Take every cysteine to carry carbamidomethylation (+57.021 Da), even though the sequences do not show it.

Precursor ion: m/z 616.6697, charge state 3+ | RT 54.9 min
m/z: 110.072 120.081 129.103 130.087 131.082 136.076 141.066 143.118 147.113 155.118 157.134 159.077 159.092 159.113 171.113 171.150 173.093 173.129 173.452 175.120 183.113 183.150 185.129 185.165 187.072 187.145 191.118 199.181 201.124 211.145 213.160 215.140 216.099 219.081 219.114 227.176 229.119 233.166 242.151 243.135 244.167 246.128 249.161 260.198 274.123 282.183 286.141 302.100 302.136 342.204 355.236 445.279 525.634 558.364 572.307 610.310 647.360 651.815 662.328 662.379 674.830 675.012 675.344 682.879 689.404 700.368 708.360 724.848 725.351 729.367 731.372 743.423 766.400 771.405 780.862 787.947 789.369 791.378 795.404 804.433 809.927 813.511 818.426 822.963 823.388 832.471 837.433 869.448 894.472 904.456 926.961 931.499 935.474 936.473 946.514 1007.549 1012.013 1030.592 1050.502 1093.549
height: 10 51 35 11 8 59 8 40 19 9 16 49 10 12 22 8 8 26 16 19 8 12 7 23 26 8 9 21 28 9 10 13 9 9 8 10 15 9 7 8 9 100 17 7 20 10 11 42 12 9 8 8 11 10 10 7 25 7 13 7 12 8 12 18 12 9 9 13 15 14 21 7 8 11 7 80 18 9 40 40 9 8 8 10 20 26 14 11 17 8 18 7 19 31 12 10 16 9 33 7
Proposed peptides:
#1 CIPLAPLHNPAGLVGYR, probability 90%
Mods: only the fixed ones
Chemical formula: C84H134N24O21S
Calculated monoisotopic mass: 1846.9876 Da
Mass error: -0.2 ppm
Residues the ladder does not order: C1-I2, P3-L4, P6-H8, P10-Y16
Annotated peaks: 175.120 y1, 832.471 y8, 946.514 y9, 647.360 y12²⁺, 682.879 y13²⁺, 787.947 y15²⁺, 525.634 y15³⁺, 274.123 b2, 246.128 a2, 242.151 internal-AGL, 282.183 internal-PLA, 110.072 immonium H, 136.076 immonium Y

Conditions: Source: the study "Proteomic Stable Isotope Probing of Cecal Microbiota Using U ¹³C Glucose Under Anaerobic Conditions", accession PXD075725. Sample conditions: organism: mouse cecal microbiota; treatment: 100% U-13C glucose labelling; medium: deoxygenated M9 medium with 0.3 g/L sodium thioglycolate; setting: anaerobic incubation. Proteins were cut into peptides with trypsin. The instrument was Orbitrap Fusion Lumos, and the fragmentation method was HCD.